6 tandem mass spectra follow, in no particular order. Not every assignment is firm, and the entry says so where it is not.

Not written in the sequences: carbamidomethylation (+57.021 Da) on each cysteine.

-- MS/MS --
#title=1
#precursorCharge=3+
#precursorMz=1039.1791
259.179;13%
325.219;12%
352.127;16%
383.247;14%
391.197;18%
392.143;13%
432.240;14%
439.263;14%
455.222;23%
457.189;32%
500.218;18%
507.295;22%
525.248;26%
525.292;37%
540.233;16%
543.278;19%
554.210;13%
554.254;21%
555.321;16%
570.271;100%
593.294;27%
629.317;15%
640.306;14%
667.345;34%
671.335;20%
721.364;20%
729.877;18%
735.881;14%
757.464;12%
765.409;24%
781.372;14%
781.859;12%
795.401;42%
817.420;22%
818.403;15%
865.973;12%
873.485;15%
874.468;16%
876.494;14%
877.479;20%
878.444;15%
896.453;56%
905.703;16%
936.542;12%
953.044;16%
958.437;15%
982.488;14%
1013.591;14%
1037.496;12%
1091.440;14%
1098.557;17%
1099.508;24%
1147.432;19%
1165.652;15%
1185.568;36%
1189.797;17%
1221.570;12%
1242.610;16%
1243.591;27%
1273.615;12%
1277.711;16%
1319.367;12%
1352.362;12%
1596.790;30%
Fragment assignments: 391.197 = y3, 457.189 = b5, 554.254 = y4, 570.271 = b6, 593.294 = y10(2+), 667.345 = y5, 671.335 = y12(2+), 795.401 = y6, 878.444 = y7-18, 896.453 = y7, 1098.557 = y9, 1185.568 = y10, 1242.610 = y11, 1273.615 = y23(2+)
Putative peptide: GCPAALPLSNLYETMGVVGSTTTQLYTDR
Confidence in the match: very likely, 90%
Close rivals: n/a

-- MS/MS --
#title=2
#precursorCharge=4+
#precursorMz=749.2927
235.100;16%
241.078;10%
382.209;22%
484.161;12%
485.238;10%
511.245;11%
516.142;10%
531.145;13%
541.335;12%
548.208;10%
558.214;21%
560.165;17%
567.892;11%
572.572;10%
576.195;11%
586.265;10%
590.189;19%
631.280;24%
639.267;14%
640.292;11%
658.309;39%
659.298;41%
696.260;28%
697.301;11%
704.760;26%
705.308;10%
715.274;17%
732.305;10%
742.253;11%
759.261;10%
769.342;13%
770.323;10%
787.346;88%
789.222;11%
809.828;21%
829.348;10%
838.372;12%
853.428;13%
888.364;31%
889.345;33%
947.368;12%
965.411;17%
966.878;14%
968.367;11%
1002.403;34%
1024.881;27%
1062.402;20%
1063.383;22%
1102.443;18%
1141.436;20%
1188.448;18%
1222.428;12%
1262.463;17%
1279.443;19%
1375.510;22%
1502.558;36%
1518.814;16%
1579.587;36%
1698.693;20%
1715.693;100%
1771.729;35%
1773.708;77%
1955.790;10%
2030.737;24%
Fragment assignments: 382.209 = internal GPVQ, 484.161 = internal CDAH, 511.245 = b5-18, 572.572 = y14(3+), 640.292 = b6-18, 658.309 = b6, 696.260 = y11(2+), 769.342 = b7-18, 770.323 = b7-17, 787.346 = b7, 809.828 = y13(2+), 947.368 = b8, 966.878 = y16(2+), 1062.402 = b9, 1102.443 = y9, 1222.428 = b10, 1262.463 = y10, 1279.443 = b11, 1502.558 = y12-17, 1698.693 = y14-17, 1715.693 = y14, 2030.737 = y17-17
Putative peptide: KVDEGEECDCGPVQECTNPCCDAHK
Confidence in the match: very likely, 90%
Close rivals: n/a

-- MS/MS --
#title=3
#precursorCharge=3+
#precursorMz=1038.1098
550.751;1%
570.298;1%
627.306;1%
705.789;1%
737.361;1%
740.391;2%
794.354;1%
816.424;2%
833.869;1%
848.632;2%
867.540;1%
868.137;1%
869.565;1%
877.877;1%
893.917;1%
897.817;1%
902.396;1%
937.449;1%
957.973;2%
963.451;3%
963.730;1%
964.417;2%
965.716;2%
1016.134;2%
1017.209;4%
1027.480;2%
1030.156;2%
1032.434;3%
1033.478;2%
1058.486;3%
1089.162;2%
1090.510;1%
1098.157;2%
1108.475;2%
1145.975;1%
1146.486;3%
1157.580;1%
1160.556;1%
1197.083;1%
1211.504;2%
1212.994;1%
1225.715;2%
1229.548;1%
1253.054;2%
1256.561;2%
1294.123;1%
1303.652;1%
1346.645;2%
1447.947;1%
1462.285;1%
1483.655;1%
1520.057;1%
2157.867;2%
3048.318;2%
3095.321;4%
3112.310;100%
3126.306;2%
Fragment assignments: 833.869 = y15(2+), 964.417 = y18(2+), 1027.480 = y10, 1032.434 = p-17(3+), 1145.975 = y21(2+), 1146.486 = y21(2+) iso1, 1211.504 = y22(2+), 3112.310 = p
Putative peptide: M(ox)PFGELMFESSSSCGWVHGVCFSASGSR
Confidence in the match: toss-up, 50%
Close rivals: MPFGELM(ox)FESSSSCGWVHGVCFSASGSR (long shot, 10%)
Positional isomers that this scan does not fully resolve.

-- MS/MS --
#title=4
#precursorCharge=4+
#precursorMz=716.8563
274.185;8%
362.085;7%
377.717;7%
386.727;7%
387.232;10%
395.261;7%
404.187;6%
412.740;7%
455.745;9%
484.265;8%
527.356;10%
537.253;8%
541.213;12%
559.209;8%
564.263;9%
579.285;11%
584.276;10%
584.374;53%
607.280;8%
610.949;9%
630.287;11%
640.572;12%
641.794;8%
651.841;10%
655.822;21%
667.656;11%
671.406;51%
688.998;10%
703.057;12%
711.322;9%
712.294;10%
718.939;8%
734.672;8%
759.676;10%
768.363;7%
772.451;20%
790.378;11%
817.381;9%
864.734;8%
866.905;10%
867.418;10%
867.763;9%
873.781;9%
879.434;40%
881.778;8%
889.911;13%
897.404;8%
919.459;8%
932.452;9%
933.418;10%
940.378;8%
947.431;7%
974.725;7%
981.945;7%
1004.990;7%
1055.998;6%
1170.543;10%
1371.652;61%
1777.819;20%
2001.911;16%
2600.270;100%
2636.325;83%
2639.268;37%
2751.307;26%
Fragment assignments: 386.727 = y8(2+), 527.356 = y5, 584.374 = y6, 671.406 = y7, 772.451 = y8, 879.434 = y25(3+), 2636.325 = y25, 2751.307 = y26
Putative peptide: LDPGSRCETENIKVFDGSSTSGPLLGK
Confidence in the match: toss-up, 60%
Close rivals: n/a

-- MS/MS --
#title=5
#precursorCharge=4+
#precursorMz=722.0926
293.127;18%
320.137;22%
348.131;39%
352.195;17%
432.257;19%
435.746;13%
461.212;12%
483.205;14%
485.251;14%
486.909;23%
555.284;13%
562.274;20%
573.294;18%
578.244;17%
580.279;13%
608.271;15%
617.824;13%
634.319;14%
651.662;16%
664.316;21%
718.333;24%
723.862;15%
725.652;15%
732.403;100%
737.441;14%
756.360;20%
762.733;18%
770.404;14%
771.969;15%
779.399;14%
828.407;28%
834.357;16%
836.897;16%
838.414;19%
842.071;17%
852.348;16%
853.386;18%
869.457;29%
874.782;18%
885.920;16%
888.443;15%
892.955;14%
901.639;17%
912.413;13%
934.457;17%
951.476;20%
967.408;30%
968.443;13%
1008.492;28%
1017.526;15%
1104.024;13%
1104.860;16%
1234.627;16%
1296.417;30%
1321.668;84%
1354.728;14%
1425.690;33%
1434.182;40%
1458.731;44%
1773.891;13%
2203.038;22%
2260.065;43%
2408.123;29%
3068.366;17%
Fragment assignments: 486.909 = y13(3+), 573.294 = y10-18(2+), 617.824 = y11(2+), 634.319 = y17(3+), 732.403 = y7, 770.404 = y14-18(2+), 779.399 = y14(2+), 828.407 = y15-17(2+), 836.897 = y15(2+), 853.386 = b7-18, 869.457 = y8, 967.408 = b8-18, 1234.627 = y11, 1321.668 = y12, 1458.731 = y13
Putative peptide: WYLFGM(ox)GNEVDVHSAFFHGQALTSR
Confidence in the match: very likely, 90%
Close rivals: n/a

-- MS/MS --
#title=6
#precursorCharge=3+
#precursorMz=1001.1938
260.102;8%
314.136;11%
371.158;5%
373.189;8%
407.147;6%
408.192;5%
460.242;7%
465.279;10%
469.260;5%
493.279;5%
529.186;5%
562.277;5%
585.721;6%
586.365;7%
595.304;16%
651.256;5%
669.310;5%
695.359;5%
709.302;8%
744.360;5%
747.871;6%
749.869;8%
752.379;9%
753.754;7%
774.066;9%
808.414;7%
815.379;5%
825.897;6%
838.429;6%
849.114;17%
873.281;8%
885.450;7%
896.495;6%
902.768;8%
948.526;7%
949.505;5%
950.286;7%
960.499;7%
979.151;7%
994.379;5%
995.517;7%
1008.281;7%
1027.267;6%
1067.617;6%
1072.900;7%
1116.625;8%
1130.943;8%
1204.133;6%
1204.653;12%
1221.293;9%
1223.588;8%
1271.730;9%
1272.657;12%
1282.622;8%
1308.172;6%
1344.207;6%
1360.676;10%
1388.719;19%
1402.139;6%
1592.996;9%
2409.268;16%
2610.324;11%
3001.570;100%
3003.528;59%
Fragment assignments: 408.192 = b8(2+), 595.304 = b6, 815.379 = b8, 995.517 = p-17(3+), 1204.133 = y21(2+), 1272.657 = y22(2+), 1308.172 = y23(2+)
Putative peptide: APFAAHGYGAFLTLSILDRYYTPTISR
Confidence in the match: toss-up, 60%
Close rivals: n/a

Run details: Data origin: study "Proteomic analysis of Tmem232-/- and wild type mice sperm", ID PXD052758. The sample was obtained from Mus musculus. The digesting enzyme was trypsin. The mass spectrometer was timsTOF Pro. Peaks come from MaxQuant's processed lists, in which most multiply charged fragments are given as 1+.